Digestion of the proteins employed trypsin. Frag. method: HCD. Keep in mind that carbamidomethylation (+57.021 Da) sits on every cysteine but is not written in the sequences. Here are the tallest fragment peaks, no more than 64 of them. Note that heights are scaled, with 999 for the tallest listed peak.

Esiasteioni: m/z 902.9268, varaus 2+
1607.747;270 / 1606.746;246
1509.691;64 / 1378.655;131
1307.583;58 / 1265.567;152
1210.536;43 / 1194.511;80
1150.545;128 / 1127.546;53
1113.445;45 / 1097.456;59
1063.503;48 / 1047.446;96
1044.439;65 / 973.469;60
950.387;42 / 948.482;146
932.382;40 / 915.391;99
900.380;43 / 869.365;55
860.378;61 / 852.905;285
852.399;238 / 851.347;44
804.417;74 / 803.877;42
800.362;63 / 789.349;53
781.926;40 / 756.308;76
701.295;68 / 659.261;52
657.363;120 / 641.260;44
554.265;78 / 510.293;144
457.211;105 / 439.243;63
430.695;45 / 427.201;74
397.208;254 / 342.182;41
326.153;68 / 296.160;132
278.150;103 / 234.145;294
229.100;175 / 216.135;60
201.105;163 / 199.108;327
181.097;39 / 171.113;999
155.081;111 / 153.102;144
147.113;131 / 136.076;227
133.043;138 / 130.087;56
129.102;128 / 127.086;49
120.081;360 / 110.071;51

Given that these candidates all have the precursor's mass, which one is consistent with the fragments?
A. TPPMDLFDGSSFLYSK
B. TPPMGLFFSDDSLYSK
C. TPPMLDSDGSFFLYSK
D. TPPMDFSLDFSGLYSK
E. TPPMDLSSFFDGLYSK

Selected: C, TPPMLDSDGSFFLYSK. b and y ion matches: 14 for A, 12 for B, 17 for C, 12 for D and 14 for E.

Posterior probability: 99%
Fragment ions: {"y1": 147.11, "y2": 234.15, "y3": 397.21, "y4": 510.29, "y5": 657.36, "y8": 948.48, "y9": 1063.50, "y10": 1150.55, "y11": 1265.57, "y12": 1378.66, "y13": 1509.69, "y14": 1606.75, "y14^2": 803.88, "y15^2": 852.40, "b2": 199.11, "b3": 296.16, "b4": 427.20, "y1-18": 129.10, "y1-17": 130.09, "y2-18": 216.14, "b2-18": 181.10, "b3-18": 278.15, "a2": 171.11, "int. PM-28": 201.11, "int. PM": 229.10, "int. PPM": 326.15, "int. PML": 342.18, "int. PMLD": 457.21, "int. PPMLD": 554.27, "Imm-F": 120.08, "Imm-Y": 136.08, "y15^2+i": 852.91, "y14+i": 1607.75}